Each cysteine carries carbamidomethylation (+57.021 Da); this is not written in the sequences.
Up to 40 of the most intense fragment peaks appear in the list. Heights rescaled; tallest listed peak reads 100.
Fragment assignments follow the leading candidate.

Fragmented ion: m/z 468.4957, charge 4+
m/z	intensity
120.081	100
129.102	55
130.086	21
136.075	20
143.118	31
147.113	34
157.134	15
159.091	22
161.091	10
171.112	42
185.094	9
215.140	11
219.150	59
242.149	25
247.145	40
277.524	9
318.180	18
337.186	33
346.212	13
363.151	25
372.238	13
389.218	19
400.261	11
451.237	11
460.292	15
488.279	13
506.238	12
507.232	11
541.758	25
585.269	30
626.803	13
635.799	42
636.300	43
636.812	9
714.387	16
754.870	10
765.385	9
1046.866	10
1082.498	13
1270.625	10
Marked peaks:
120.081: imm(F)
129.102: y1-H2O
130.086: y1-NH3
136.075: imm(Y)
143.118: VA-CO internal
147.113: y1
171.112: VA internal
215.140: IT internal
219.150: a2
242.149: VAA internal
247.145: b2
318.180: FVA internal
346.212: b3
389.218: FVAA internal
460.292: a5
488.279: b5
506.238: y7^2+
541.758: y8^2+
585.269: y9^2+
626.803: y10-H2O^2+
635.799: y10^2+
636.300: y10^2+ 13C
714.387: y5
754.870: y13-NH3^2+
1082.498: y8
First choice: VFVAAITSACHKYFEK
P(correct): 99%
Molecular formula: C87H131N21O23S
Calculated monoisotopic mass: 1869.9447 Da
Matched intensity: 78%
Bond coverage: 9 of 15
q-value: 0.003
Source protein: Protein S100-P (S100P, P25815)
Residues: 76-91
Species: Homo sapiens
Measured neutral mass: 1869.954 Da
Peptide ends: one end was not made by the enzyme

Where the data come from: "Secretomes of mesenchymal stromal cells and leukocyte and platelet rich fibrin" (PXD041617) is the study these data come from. Derived from Homo sapiens. Conditions of this sample: material: L-PRF conditioned medium; extract: conditioned medium, 3 kDa ultrafiltration. Digest: trypsin. Spectra were acquired by HCD fragmentation; the instrument was LTQ Orbitrap Elite.